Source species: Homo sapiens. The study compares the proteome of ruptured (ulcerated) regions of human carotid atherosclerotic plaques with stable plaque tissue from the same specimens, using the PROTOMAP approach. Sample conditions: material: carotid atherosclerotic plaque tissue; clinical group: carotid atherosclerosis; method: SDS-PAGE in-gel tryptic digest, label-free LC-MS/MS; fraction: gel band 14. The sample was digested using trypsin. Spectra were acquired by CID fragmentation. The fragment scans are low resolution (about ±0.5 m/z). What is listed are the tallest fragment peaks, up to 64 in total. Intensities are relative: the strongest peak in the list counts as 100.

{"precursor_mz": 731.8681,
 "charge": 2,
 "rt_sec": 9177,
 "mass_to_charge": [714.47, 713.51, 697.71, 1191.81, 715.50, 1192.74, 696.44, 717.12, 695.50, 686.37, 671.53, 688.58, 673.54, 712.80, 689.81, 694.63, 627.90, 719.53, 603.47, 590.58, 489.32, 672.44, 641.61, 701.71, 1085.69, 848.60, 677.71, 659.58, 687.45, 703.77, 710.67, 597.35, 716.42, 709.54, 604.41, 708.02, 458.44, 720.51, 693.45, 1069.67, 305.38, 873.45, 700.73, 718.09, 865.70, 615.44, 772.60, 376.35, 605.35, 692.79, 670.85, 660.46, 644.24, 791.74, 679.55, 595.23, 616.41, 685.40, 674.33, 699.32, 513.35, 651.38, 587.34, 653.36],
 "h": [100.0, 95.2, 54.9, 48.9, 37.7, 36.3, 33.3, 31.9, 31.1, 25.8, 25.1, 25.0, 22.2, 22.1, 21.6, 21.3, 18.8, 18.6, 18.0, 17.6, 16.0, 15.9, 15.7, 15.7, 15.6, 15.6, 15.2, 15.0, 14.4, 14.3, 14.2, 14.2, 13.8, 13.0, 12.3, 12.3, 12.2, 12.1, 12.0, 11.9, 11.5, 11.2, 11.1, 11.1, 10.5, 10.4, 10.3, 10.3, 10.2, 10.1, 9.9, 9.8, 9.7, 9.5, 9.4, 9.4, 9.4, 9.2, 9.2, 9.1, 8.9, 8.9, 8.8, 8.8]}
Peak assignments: 305.38: y3; 376.35: y4; 489.32: y5; 590.58: y6; 597.35: b5-H2O; 615.44: b5; 719.53: y7; 848.60: y8; 873.45: b7; 1069.67: b9-H2O; 1191.81: y11; 1192.74: y11 iso1
Rank 1: (+57.02)-TIDDLEETLASAK
Assignment confidence: speculative, 15%
Competing matches: TID(+57.02)DLEETLASAK - speculative, 10%; TIDD(+57.02)LEETLASAK - speculative, 10%
Observed mass: 1461.722 Da